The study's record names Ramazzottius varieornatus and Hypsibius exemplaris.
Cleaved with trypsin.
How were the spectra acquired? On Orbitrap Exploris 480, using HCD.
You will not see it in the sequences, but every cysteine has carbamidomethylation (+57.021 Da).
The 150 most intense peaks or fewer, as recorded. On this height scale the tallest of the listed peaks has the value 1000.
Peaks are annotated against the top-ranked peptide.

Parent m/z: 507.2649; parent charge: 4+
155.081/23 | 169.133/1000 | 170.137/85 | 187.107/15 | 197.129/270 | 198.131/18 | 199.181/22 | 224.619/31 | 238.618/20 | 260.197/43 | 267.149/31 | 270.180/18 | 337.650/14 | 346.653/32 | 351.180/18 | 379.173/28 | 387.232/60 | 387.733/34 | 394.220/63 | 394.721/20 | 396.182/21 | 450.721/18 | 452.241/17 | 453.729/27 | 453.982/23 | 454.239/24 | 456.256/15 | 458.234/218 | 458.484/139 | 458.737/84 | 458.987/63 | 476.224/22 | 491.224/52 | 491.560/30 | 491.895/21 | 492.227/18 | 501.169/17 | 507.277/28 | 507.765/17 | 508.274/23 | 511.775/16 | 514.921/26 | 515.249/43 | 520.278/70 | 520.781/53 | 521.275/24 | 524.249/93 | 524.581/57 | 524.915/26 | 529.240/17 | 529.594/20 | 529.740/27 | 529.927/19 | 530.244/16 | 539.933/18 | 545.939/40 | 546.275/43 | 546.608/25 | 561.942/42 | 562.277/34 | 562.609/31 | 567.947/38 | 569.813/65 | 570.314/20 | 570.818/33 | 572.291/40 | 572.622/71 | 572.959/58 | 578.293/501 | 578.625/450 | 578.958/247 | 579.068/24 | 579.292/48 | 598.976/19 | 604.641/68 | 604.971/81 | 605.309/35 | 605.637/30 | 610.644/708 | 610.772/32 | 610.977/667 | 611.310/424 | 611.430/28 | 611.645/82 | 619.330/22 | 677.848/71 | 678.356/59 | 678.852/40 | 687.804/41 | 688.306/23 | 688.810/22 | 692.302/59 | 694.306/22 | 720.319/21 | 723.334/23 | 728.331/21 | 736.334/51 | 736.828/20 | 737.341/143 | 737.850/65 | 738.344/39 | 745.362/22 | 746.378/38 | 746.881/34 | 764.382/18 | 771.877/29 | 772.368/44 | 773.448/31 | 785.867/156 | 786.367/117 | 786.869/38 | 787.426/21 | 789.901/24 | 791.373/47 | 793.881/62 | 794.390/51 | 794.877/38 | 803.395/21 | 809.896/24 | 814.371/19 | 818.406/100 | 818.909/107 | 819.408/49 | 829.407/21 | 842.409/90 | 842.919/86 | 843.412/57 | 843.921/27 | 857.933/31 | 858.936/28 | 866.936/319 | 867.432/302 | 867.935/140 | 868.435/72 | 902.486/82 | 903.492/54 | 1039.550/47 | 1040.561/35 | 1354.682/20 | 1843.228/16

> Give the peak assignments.
a2 = 169.133, y16+++ = 610.644, y16+++ iso1 = 610.977, y15+++ = 578.293, y15+++ iso1 = 578.625, y16+++ iso2 = 611.310, y15++ = 866.936, y15++ iso1 = 867.432, b2 = 197.129, y15+++ iso2 = 578.958, y16++++ = 458.234, y15++ iso2 = 867.935, y16++++ iso1 = 458.484, y14++ iso1 = 818.909, y14++ = 818.406, a2 iso1 = 170.137, y16++++ iso2 = 458.737, y16+++ iso3 = 611.645, y7 = 902.486, y15++ iso3 = 868.435, y11++ = 677.848, y8++ = 520.278, y9++ = 569.813, y16++++ iso3 = 458.987, y6++ = 387.232, y7 iso1 = 903.492, y8++ iso1 = 520.781, y14++ iso2 = 819.408, y15+++ iso3 = 579.292, y8 = 1039.550, y14+++ iso1 = 546.275, y2 = 260.197, y14+++ = 545.939, y12++ = 746.378, y8 iso1 = 1040.561, y12++ iso1 = 746.881, y6++ iso1 = 387.733, y6 = 773.448, y15-H2O++ = 857.933, PGSH internal = 379.173, y14+++ iso2 = 546.608, y13++ = 789.901, y14-NH3++ = 809.896, PG internal = 155.081, PPGSH internal = 476.224, y9++ iso1 = 570.314, y11 = 1354.682, b2 iso1 = 198.131, y11+++ = 452.241, y8-NH3++ = 511.775

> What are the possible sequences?
1. PVPPGSHSEVHEEREVIK (99%)